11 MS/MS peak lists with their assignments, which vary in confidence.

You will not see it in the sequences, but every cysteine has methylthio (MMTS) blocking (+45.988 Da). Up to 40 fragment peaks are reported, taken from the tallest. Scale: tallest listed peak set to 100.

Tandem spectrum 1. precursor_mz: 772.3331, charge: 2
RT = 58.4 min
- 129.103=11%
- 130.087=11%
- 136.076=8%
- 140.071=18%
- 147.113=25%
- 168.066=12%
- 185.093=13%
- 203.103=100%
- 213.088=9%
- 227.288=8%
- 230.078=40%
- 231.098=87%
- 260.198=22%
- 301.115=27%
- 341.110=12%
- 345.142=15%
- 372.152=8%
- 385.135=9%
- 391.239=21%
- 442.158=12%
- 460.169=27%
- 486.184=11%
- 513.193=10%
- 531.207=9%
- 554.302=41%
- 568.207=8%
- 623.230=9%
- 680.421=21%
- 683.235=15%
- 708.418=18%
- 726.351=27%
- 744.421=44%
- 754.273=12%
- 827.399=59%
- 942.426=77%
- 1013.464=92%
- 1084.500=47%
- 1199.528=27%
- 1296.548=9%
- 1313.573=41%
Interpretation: TENDAADTGDYMIK
Certainty: 99%
Theoretical neutral mass: 1542.6508 Da
Precursor mass error: +0.5 ppm
Bond coverage: 11 of 13
Neutral mass: 1542.652 Da
Order taken from the database: T1-E2, G9-D10
Peaks accounted for:
- 129.103=11% (y1-H2O)
- 130.087=11% (y1-NH3)
- 136.076=8% (Imm-Y)
- 140.071=18% (unknown)
- 147.113=25% (y1)
- 168.066=12% (unknown)
- 185.093=13% (unknown)
- 203.103=100% (a2)
- 213.088=9% (b2-H2O)
- 227.288=8% (unknown)
- 230.078=40% (int ND)
- 231.098=87% (b2)
- 260.198=22% (y2)
- 301.115=27% (int NDA)
- 341.110=12% (unknown)
- 345.142=15% (b3)
- 372.152=8% (int NDAA)
- 385.135=9% (unknown)
- 391.239=21% (y3)
- 442.158=12% (b4-H2O)
- 460.169=27% (b4)
- 486.184=11% (unknown)
- 513.193=10% (b5-H2O)
- 531.207=9% (b5)
- 554.302=41% (y4)
- 568.207=8% (unknown)
- 623.230=9% (unknown)
- 680.421=21% (unknown)
- 683.235=15% (unknown)
- 708.418=18% (unknown)
- 726.351=27% (y6)
- 744.421=44% (unknown)
- 754.273=12% (unknown)
- 827.399=59% (y7)
- 942.426=77% (y8)
- 1013.464=92% (y9)
- 1084.500=47% (y10)
- 1199.528=27% (y11)
- 1296.548=9% (y12-NH3)
- 1313.573=41% (y12)

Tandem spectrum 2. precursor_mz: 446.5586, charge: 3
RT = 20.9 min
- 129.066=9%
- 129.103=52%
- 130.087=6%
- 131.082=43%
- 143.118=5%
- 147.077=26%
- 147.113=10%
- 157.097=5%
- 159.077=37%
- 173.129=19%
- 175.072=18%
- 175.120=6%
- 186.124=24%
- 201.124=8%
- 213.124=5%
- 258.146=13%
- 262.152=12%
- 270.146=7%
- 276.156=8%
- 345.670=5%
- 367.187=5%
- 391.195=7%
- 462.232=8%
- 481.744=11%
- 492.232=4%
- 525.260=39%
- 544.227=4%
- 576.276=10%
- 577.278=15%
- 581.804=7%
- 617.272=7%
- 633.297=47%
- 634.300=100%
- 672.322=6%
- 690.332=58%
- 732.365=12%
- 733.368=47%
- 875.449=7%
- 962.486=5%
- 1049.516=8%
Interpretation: SSISSGKPTSEEK as its M+1 isotope
Certainty: 99%
Theoretical neutral mass: 1335.6518 Da
Bond coverage: 8 of 12
Neutral mass: 1336.654 Da (M+1 peak)
Order taken from the database: G6-K7, P8-T9, S10-E11
Peaks accounted for:
- 129.066=9% (unknown)
- 129.103=52% (y1-H2O)
- 130.087=6% (y1-NH3)
- 131.082=43% (unknown)
- 143.118=5% (unknown)
- 147.077=26% (a2)
- 147.113=10% (y1)
- 157.097=5% (unknown)
- 159.077=37% (unknown)
- 173.129=19% (unknown)
- 175.072=18% (b2)
- 175.120=6% (unknown)
- 186.124=24% (unknown)
- 201.124=8% (unknown)
- 213.124=5% (unknown)
- 258.146=13% (y2-H2O)
- 262.152=12% (unknown)
- 270.146=7% (b3-H2O)
- 276.156=8% (y2)
- 345.670=5% (y6++)
- 367.187=5% (unknown)
- 391.195=7% (unknown)
- 462.232=8% (unknown)
- 481.744=11% (y9++)
- 492.232=4% (y4)
- 525.260=39% (y10++)
- 544.227=4% (int PTSEE)
- 576.276=10% (unknown)
- 577.278=15% (unknown)
- 581.804=7% (y11++)
- 617.272=7% (unknown)
- 633.297=47% (unknown)
- 634.300=100% (unknown)
- 672.322=6% (y6-H2O)
- 690.332=58% (y6)
- 732.365=12% (unknown)
- 733.368=47% (unknown)
- 875.449=7% (y8)
- 962.486=5% (y9)
- 1049.516=8% (y10)

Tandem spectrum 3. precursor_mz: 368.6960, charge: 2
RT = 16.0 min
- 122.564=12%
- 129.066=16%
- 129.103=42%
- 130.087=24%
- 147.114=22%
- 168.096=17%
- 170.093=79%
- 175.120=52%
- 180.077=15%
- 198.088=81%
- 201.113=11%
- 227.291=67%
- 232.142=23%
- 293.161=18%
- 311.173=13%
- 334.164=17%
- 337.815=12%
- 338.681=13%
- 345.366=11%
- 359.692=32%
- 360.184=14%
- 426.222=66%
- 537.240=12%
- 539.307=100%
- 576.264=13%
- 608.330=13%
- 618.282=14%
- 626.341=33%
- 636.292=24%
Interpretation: QS(-18.01)LGHGR
Certainty: 85%
Theoretical neutral mass: 735.3776 Da
Precursor mass error: -0.2 ppm
Bond coverage: 5 of 6
Protein's organism: Homo sapiens
Neutral mass: 735.377 Da
Order taken from the database: G4-H5
Peaks accounted for:
- 122.564=12% (unknown)
- 129.066=16% (unknown)
- 129.103=42% (unknown)
- 130.087=24% (unknown)
- 147.114=22% (unknown)
- 168.096=17% (unknown)
- 170.093=79% (a2)
- 175.120=52% (y1)
- 180.077=15% (b2-H2O)
- 198.088=81% (b2)
- 201.113=11% (unknown)
- 227.291=67% (unknown)
- 232.142=23% (y2)
- 293.161=18% (b3-H2O)
- 311.173=13% (b3)
- 334.164=17% (unknown)
- 337.815=12% (unknown)
- 338.681=13% (unknown)
- 345.366=11% (unknown)
- 359.692=32% (prec-H2O++)
- 360.184=14% (prec-NH3++)
- 426.222=66% (y4)
- 537.240=12% (unknown)
- 539.307=100% (y5)
- 576.264=13% (unknown)
- 608.330=13% (y6)
- 618.282=14% (unknown)
- 626.341=33% (unknown)
- 636.292=24% (unknown)

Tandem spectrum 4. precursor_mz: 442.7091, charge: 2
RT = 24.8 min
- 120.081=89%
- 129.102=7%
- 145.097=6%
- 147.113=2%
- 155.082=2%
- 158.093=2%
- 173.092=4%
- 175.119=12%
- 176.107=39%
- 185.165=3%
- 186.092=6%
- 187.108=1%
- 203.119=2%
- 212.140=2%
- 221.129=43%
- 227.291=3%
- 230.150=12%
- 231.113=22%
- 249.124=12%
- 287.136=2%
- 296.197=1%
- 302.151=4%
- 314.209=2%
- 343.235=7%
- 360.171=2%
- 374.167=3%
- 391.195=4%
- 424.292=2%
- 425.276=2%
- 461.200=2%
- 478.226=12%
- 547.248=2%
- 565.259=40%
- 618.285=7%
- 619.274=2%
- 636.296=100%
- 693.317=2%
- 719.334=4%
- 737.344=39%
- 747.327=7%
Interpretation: FTASSSER
Certainty: 99%
Theoretical neutral mass: 883.4036 Da
Precursor mass error: +0.1 ppm
Bond coverage: 6 of 7
Protein's organism: Arabidopsis thaliana
Neutral mass: 883.404 Da
Order taken from the database: S6-E7
Peaks accounted for:
- 120.081=89% (Imm-F)
- 129.102=7% (unknown)
- 145.097=6% (int TA-CO)
- 147.113=2% (unknown)
- 155.082=2% (int TA-H2O)
- 158.093=2% (y1-NH3)
- 173.092=4% (int TA)
- 175.119=12% (y1)
- 176.107=39% (unknown)
- 185.165=3% (unknown)
- 186.092=6% (unknown)
- 187.108=1% (unknown)
- 203.119=2% (unknown)
- 212.140=2% (unknown)
- 221.129=43% (a2)
- 227.291=3% (unknown)
- 230.150=12% (unknown)
- 231.113=22% (b2-H2O)
- 249.124=12% (b2)
- 287.136=2% (y2-NH3)
- 296.197=1% (unknown)
- 302.151=4% (b3-H2O)
- 314.209=2% (unknown)
- 343.235=7% (unknown)
- 360.171=2% (y7-H2O++)
- 374.167=3% (y3-NH3)
- 391.195=4% (y3)
- 424.292=2% (unknown)
- 425.276=2% (unknown)
- 461.200=2% (y4-NH3)
- 478.226=12% (y4)
- 547.248=2% (y5-H2O)
- 565.259=40% (y5)
- 618.285=7% (y6-H2O)
- 619.274=2% (y6-NH3)
- 636.296=100% (y6)
- 693.317=2% (unknown)
- 719.334=4% (y7-H2O)
- 737.344=39% (y7)
- 747.327=7% (unknown)

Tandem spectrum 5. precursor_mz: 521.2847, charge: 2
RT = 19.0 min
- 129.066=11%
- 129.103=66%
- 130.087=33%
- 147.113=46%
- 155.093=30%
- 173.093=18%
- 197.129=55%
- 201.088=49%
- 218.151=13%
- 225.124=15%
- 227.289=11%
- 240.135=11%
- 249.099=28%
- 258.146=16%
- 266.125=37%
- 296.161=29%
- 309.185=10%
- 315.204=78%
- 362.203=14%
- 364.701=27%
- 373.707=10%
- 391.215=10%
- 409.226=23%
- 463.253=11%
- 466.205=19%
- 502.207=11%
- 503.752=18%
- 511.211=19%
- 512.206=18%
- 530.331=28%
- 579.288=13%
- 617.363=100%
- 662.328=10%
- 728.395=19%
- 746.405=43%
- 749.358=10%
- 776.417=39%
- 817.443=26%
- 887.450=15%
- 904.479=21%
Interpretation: (-18.01)-EIAESSKPAK
Certainty: 75%
Neutral mass: 1040.555 Da
Peaks accounted for:
- 129.066=11% (unknown)
- 129.103=66% (y1-H2O)
- 130.087=33% (y1-NH3)
- 147.113=46% (y1)
- 155.093=30% (unknown)
- 173.093=18% (int AE-CO)
- 197.129=55% (a2)
- 201.088=49% (int AE)
- 218.151=13% (y2)
- 225.124=15% (b2)
- 227.289=11% (unknown)
- 240.135=11% (unknown)
- 249.099=28% (unknown)
- 258.146=16% (unknown)
- 266.125=37% (unknown)
- 296.161=29% (b3)
- 309.185=10% (y6++)
- 315.204=78% (y3)
- 362.203=14% (unknown)
- 364.701=27% (y7-H2O++)
- 373.707=10% (y7++)
- 391.215=10% (unknown)
- 409.226=23% (y8++)
- 463.253=11% (unknown)
- 466.205=19% (unknown)
- 502.207=11% (unknown)
- 503.752=18% (unknown)
- 511.211=19% (unknown)
- 512.206=18% (unknown)
- 530.331=28% (y5)
- 579.288=13% (unknown)
- 617.363=100% (y6)
- 662.328=10% (unknown)
- 728.395=19% (y7-H2O)
- 746.405=43% (y7)
- 749.358=10% (unknown)
- 776.417=39% (unknown)
- 817.443=26% (y8)
- 887.450=15% (unknown)
- 904.479=21% (unknown)

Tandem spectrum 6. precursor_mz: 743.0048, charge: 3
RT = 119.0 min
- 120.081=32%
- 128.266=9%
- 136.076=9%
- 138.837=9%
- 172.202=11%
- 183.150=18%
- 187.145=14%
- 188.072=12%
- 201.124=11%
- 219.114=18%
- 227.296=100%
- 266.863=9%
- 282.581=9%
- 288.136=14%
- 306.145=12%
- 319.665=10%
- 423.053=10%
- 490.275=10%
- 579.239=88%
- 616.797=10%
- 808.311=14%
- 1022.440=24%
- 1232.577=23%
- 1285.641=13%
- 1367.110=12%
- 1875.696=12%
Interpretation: AFSLAACADVPITINDPGCTR
Certainty: 90%
Theoretical neutral mass: 2225.9942 Da
Precursor mass error: -0.7 ppm
Bond coverage: 7 of 20
Neutral mass: 2225.993 Da
Order taken from the database: A1-F2, L4-A5, A6-V10, P11-I12, T13-I14, N15-D16, P17-R21
Peaks accounted for:
- 120.081=32% (Imm-F)
- 128.266=9% (unknown)
- 136.076=9% (unknown)
- 138.837=9% (unknown)
- 172.202=11% (unknown)
- 183.150=18% (unknown)
- 187.145=14% (unknown)
- 188.072=12% (unknown)
- 201.124=11% (int SL)
- 219.114=18% (b2)
- 227.296=100% (unknown)
- 266.863=9% (unknown)
- 282.581=9% (unknown)
- 288.136=14% (b3-H2O)
- 306.145=12% (b3)
- 319.665=10% (unknown)
- 423.053=10% (unknown)
- 490.275=10% (b5)
- 579.239=88% (y5)
- 616.797=10% (y11++)
- 808.311=14% (y7)
- 1022.440=24% (y9)
- 1232.577=23% (y11)
- 1285.641=13% (unknown)
- 1367.110=12% (unknown)
- 1875.696=12% (unknown)

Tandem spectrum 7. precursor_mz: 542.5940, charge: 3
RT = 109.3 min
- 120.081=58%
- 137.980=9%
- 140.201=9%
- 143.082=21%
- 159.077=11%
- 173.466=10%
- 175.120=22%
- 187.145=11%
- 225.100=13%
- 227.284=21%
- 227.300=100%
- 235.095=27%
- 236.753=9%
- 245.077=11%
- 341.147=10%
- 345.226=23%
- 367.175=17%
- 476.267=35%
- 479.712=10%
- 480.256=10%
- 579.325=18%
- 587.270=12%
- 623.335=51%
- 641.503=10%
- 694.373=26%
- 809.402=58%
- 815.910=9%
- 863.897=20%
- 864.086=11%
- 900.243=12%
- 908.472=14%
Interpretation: AAVTDEMVDAFMAVR
Certainty: 99%
Theoretical neutral mass: 1624.7589 Da
Precursor mass error: +0.8 ppm
Bond coverage: 9 of 14
Neutral mass: 1624.760 Da
Order taken from the database: V3-E6, A13-V14
Peaks accounted for:
- 120.081=58% (Imm-F)
- 137.980=9% (unknown)
- 140.201=9% (unknown)
- 143.082=21% (b2)
- 159.077=11% (unknown)
- 173.466=10% (unknown)
- 175.120=22% (y1)
- 187.145=11% (unknown)
- 225.100=13% (unknown)
- 227.284=21% (unknown)
- 227.300=100% (unknown)
- 235.095=27% (unknown)
- 236.753=9% (unknown)
- 245.077=11% (int DE)
- 341.147=10% (unknown)
- 345.226=23% (y3)
- 367.175=17% (unknown)
- 476.267=35% (y4)
- 479.712=10% (unknown)
- 480.256=10% (unknown)
- 579.325=18% (unknown)
- 587.270=12% (b6)
- 623.335=51% (y5)
- 641.503=10% (unknown)
- 694.373=26% (y6)
- 809.402=58% (y7)
- 815.910=9% (unknown)
- 863.897=20% (unknown)
- 864.086=11% (unknown)
- 900.243=12% (unknown)
- 908.472=14% (y8)

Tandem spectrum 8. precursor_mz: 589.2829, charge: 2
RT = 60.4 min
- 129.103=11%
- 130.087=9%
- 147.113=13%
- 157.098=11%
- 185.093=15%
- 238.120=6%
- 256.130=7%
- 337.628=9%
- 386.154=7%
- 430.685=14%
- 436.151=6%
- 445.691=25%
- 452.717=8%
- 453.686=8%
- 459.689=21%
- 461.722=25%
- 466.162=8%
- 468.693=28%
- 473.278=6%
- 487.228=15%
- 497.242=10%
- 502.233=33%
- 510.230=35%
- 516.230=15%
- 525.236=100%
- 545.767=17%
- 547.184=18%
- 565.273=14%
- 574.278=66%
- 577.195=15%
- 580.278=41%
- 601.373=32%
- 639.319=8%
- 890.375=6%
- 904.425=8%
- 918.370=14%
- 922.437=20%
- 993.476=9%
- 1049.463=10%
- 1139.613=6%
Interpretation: SPAPGEPPFIK plus a calcium ion in place of two protons (+37.947 Da), site not determined
Certainty: 90%
Neutral mass: 1176.551 Da
Peaks accounted for:
- 129.103=11% (y1-H2O)
- 130.087=9% (y1-NH3)
- 147.113=13% (y1)
- 157.098=11% (a2)
- 185.093=15% (b2)
- 238.120=6% (b3-H2O)
- 256.130=7% (b3)
- 337.628=9% (unknown)
- 386.154=7% (unknown)
- 430.685=14% (unknown)
- 436.151=6% (unknown)
- 445.691=25% (unknown)
- 452.717=8% (y8-H2O++)
- 453.686=8% (unknown)
- 459.689=21% (unknown)
- 461.722=25% (y8++)
- 466.162=8% (unknown)
- 468.693=28% (unknown)
- 473.278=6% (unknown)
- 487.228=15% (unknown)
- 497.242=10% (y9++)
- 502.233=33% (unknown)
- 510.230=35% (unknown)
- 516.230=15% (unknown)
- 525.236=100% (unknown)
- 545.767=17% (y10++)
- 547.184=18% (unknown)
- 565.273=14% (unknown)
- 574.278=66% (unknown)
- 577.195=15% (b6)
- 580.278=41% (prec-H2O++)
- 601.373=32% (y5)
- 639.319=8% (unknown)
- 890.375=6% (a9)
- 904.425=8% (y8-H2O)
- 918.370=14% (b9)
- 922.437=20% (y8)
- 993.476=9% (y9)
- 1049.463=10% (unknown)
- 1139.613=6% (unknown)

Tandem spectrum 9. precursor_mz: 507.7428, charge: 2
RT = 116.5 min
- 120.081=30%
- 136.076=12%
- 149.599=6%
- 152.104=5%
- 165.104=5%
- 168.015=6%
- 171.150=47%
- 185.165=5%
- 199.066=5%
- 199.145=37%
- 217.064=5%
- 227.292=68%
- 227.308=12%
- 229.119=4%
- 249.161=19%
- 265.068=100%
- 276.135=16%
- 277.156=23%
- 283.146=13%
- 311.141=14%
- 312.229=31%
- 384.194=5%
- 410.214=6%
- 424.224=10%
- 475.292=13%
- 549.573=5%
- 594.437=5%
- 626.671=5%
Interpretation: VVLYFQPC
Certainty: 98%
Theoretical neutral mass: 1013.4714 Da
Precursor mass error: -0.4 ppm
Bond coverage: 5 of 7
Neutral mass: 1013.471 Da
Order taken from the database: F5-Q6
Peaks accounted for:
- 120.081=30% (Imm-F)
- 136.076=12% (Imm-Y)
- 149.599=6% (unknown)
- 152.104=5% (unknown)
- 165.104=5% (unknown)
- 168.015=6% (y1)
- 171.150=47% (a2)
- 185.165=5% (unknown)
- 199.066=5% (unknown)
- 199.145=37% (b2)
- 217.064=5% (unknown)
- 227.292=68% (unknown)
- 227.308=12% (unknown)
- 229.119=4% (unknown)
- 249.161=19% (int LY-CO)
- 265.068=100% (y2)
- 276.135=16% (int FQ)
- 277.156=23% (int LY)
- 283.146=13% (int YF-CO)
- 311.141=14% (int YF)
- 312.229=31% (b3)
- 384.194=5% (unknown)
- 410.214=6% (unknown)
- 424.224=10% (int LYF)
- 475.292=13% (b4)
- 549.573=5% (unknown)
- 594.437=5% (unknown)
- 626.671=5% (unknown)

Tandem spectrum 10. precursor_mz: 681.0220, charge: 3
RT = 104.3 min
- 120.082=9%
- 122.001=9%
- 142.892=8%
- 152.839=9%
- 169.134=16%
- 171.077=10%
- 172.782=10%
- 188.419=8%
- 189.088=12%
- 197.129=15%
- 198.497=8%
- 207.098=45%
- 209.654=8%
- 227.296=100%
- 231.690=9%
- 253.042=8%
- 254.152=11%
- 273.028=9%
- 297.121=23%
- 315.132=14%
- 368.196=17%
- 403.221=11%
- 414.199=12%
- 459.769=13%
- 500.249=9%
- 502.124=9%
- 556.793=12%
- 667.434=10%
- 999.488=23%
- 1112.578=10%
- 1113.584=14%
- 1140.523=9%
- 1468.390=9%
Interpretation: unassigned
Neutral mass: 2040.044 Da

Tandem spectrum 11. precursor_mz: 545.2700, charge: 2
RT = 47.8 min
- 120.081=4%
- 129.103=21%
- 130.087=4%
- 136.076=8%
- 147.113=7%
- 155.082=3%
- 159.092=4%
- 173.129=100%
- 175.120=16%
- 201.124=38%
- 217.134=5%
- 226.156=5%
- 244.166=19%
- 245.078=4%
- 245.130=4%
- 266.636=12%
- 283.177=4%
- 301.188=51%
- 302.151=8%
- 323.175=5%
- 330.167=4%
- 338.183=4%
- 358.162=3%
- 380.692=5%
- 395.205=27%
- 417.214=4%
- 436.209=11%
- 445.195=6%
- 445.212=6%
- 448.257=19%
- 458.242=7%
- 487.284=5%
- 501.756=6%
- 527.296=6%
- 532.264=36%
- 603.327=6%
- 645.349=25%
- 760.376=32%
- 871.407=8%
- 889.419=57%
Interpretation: SLEDIHGYR
Certainty: 99%
Theoretical neutral mass: 1088.5251 Da
Precursor mass error: +0.3 ppm
Bond coverage: 8 of 8
Neutral mass: 1088.525 Da
Order taken from the database: none
Peaks accounted for:
- 120.081=4% (unknown)
- 129.103=21% (unknown)
- 130.087=4% (unknown)
- 136.076=8% (Imm-Y)
- 147.113=7% (unknown)
- 155.082=3% (unknown)
- 159.092=4% (unknown)
- 173.129=100% (a2)
- 175.120=16% (y1)
- 201.124=38% (b2)
- 217.134=5% (unknown)
- 226.156=5% (unknown)
- 244.166=19% (unknown)
- 245.078=4% (int ED)
- 245.130=4% (unknown)
- 266.636=12% (y4++)
- 283.177=4% (unknown)
- 301.188=51% (unknown)
- 302.151=8% (unknown)
- 323.175=5% (y5++)
- 330.167=4% (b3)
- 338.183=4% (y2)
- 358.162=3% (int LED)
- 380.692=5% (y6++)
- 395.205=27% (y3)
- 417.214=4% (unknown)
- 436.209=11% (y7-H2O++)
- 445.195=6% (b4)
- 445.212=6% (y7++)
- 448.257=19% (unknown)
- 458.242=7% (unknown)
- 487.284=5% (unknown)
- 501.756=6% (y8++)
- 527.296=6% (unknown)
- 532.264=36% (y4)
- 603.327=6% (unknown)
- 645.349=25% (y5)
- 760.376=32% (y6)
- 871.407=8% (y7-H2O)
- 889.419=57% (y7)

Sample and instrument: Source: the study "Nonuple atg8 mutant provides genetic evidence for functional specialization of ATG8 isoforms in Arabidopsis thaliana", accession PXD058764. Sample from Arabidopsis thaliana. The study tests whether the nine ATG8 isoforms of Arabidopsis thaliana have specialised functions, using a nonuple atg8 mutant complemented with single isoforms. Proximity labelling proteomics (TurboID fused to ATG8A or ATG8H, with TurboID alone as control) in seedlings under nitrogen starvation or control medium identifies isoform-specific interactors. Sample details: strain: Col-0; material: seedlings, 7-day-old; extract: streptavidin pull-down of biotinylated proteins, on-bead trypsin digest. The proteins had been digested by trypsin. Acquisition details: instrument Orbitrap Exploris 480, fragmentation HCD.